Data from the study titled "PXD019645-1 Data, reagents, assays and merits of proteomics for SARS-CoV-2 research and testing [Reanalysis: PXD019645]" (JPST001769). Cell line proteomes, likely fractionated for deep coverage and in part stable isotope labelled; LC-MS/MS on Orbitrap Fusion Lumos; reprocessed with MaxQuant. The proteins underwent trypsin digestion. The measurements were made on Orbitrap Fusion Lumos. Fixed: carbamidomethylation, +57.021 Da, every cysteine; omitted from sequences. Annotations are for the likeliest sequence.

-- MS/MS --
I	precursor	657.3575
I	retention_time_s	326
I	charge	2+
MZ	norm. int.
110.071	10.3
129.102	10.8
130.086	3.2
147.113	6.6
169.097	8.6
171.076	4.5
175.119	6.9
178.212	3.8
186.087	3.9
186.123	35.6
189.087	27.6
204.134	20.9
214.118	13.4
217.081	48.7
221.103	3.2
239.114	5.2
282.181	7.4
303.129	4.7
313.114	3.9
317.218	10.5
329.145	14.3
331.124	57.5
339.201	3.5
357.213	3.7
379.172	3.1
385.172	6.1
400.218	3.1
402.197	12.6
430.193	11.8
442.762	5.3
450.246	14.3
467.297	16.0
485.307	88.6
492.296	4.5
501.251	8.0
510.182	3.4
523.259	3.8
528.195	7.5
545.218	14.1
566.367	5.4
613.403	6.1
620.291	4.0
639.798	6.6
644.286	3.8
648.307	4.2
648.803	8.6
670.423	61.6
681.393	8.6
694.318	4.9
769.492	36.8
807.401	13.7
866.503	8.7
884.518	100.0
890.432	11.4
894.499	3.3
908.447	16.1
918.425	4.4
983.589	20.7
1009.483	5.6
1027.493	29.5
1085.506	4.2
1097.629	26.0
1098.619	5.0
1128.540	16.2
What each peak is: {"147.113": "y1 +K", "204.134": "y2 +G", "317.218": "y3 +L", "485.307": "y5 +PA", "613.403": "y6 +K", "670.423": "y7 +G", "769.492": "y8 +V", "884.518": "y9 +D", "442.762": "y9++", "983.589": "y10 +V", "492.296": "y10++", "1097.629": "y11 +N", "217.081": "b2 +SE", "331.124": "b3 +N", "430.193": "b4 +V", "545.218": "b5 +D", "644.286": "b6 +V", "129.102": "y1-H2O", "130.086": "y1-NH3", "186.123": "y2-H2O", "866.503": "y9-H2O", "313.114": "b3-H2O", "528.195": "b5-NH3", "908.447": "b9-H2O", "189.087": "a2", "303.129": "a3", "402.197": "a4", "169.097": "internal PA", "214.118": "internal NV", "282.181": "internal PAL", "329.145": "internal NVD", "339.201": "internal PALG", "400.218": "internal DVGK"}
Rank 1: SENVDVGKPALGK 0.99
Elemental formula: C56H96N16O20
Mass error: +1.3 ppm
Matched intensity: 75%
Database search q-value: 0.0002